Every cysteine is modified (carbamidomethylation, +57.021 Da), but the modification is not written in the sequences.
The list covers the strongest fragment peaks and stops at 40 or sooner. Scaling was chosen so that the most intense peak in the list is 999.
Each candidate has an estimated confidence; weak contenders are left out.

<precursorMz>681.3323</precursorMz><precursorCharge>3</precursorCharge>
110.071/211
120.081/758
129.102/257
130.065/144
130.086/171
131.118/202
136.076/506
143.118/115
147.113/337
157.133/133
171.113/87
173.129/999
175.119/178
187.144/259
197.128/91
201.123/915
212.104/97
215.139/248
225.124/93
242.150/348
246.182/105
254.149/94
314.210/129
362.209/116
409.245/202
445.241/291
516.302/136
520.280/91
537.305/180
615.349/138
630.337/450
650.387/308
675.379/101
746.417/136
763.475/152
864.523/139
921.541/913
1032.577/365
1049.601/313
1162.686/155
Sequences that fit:
  LTETQVFDYSDIPNFPR 0.60
  anything else 0.40
Ions assigned:
175.119	y1
630.337	y5
215.139	b2
197.128	b2-H2O
187.144	a2
120.081	imm F
136.076	imm Y
Likely also present: SLLQGTILQYVK, 2+, precursor 681.90. Ions: y1 147.113, b2 201.123, y2 246.182, b3 314.210, y3 409.245, y4 537.305, y5 650.387, y6 763.475, y7 864.523, y8 921.541, y9 1049.601, y10 1162.686

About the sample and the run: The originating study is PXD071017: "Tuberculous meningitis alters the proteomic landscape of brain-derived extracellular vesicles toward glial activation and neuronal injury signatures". The specimen is from Oryctolagus cuniculus. Recorded for this sample: material: brain-derived extracellular vesicles. Cleaved with trypsin. The instrument was Orbitrap Exploris 240.